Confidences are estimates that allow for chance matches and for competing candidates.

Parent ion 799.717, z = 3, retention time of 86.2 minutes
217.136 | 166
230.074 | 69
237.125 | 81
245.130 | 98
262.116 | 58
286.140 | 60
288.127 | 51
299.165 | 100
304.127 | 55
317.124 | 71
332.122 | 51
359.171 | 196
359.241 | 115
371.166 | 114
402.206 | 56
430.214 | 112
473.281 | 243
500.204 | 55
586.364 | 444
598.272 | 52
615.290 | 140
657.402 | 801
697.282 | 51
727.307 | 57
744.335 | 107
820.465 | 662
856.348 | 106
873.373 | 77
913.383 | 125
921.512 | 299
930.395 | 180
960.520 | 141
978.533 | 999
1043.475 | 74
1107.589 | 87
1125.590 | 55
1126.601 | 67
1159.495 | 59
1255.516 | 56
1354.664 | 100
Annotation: y(3)+ +ALR 359.241; y(4)+ +N 473.281; y(5)+ +L 586.364; y(6)+ +A 657.402; y(7)+ +Y 820.465; y(8)+ +T 921.512; y(9)+ +G 978.533; y(10)+ +F 1125.590; y(12)+ +DN 1354.664; b(2)+ +IM 245.130; b(3)+ +N 359.171; b(4)+ +A 430.214; b(6)+ +GQ 615.290; b(7)+ +E 744.335; b(8)+ +E 873.373; b(9)+ +G 930.395; b(10)+ +I 1043.475; y(9)-H2O+ 960.520; y(10)-H2O+ 1107.589; b(7)-NH3+ 727.307; b(8)-NH3+ 856.348; b(12)-NH3+ 1255.516; a(2)+ 217.136; int DN 230.074; int NF 262.116; int GID 286.140; int MNA 317.124; int NAGQ 371.166; y(10)+ isotope 1126.601
Best candidate: IMNAGQEEGIDNFGTYALNALR
Assignment confidence: secure, 99%
Competing matches: n/a
Mods: none | Elemental formula: C103H161N29O35S | Calculated mass: 2396.1431 Da | Cleavages seen: 16 of 21 | Organism: Rattus norvegicus | Residues whose order the peaks leave open: I1-M2, G5-Q6, D11-N12, A20-R22

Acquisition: Sample species: Rattus norvegicus. The peptides result from digestion with trypsin. Instrument | impact II.